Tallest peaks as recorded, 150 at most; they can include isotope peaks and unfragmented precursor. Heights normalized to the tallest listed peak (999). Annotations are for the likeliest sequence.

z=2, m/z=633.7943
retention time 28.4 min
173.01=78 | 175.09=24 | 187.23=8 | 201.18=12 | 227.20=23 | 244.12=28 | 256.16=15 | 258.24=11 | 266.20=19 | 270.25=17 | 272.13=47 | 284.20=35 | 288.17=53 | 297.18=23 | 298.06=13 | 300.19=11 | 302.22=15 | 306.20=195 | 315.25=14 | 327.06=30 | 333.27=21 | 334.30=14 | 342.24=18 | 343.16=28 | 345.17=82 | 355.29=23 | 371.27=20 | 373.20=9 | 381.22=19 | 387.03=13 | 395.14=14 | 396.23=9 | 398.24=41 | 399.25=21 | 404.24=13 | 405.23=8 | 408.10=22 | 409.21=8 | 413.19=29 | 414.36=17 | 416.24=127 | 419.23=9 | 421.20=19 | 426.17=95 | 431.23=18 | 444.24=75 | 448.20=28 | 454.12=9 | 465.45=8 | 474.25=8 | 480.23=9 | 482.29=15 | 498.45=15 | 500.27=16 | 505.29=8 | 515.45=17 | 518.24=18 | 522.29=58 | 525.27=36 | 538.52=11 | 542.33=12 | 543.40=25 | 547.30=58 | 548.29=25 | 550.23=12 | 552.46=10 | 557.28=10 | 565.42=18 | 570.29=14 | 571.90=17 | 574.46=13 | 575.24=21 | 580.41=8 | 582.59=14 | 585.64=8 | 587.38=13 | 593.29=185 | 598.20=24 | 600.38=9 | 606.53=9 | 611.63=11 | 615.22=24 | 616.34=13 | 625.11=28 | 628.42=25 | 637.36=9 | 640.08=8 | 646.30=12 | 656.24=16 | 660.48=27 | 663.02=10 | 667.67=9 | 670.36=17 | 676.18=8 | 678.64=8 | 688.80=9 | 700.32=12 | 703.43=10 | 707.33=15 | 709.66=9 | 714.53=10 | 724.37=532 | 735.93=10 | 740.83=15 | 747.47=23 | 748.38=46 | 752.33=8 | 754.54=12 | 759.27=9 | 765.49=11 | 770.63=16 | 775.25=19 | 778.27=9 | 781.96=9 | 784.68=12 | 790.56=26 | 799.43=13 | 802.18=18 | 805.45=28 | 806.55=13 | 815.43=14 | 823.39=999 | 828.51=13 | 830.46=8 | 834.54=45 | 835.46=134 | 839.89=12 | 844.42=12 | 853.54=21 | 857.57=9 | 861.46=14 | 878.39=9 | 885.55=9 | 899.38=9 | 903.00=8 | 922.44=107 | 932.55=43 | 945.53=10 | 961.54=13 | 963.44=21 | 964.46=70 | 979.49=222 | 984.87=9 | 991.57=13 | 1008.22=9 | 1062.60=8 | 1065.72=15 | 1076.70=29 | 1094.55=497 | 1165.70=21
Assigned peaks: b_2+ (173.01); y_1+ (175.09); y_2+ (306.20); b_4+ (345.17); a_5+ (416.24); b_5-H2O+ (426.17); b_5+ (444.24); y_4+ (522.29); b_6-H2O+ (525.27); b_6+ (543.40); y_5-H2O+ (575.24); y_5+ (593.29); y_6+ (724.37); y_7-H2O+ (805.45); y_7-H2O+ iso1 (806.55); y_7+ (823.39); y_8+ (922.44); y_9+ (979.49); y_10+ (1094.55); y_11+ (1165.70)
Likeliest peptide: TADGVVMATDMR (0.99)
Chemical formula: C50H87N15O19S2
Mass error: -0.3 ppm
Backbone bonds with an ion: 10 of 11
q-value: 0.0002
Neutral mass: 1265.574 Da
Stretches of unproven order: T9-D10

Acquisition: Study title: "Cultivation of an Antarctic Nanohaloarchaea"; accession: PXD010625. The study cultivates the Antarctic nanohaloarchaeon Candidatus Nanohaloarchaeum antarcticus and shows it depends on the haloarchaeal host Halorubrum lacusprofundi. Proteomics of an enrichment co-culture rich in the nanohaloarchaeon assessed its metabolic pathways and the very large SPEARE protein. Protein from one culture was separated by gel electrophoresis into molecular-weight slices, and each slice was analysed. Proteins were digested with trypsin. Spectra were acquired on Orbitrap Fusion Lumos. Fragments were measured at unit resolution, so match them within 0.5 m/z.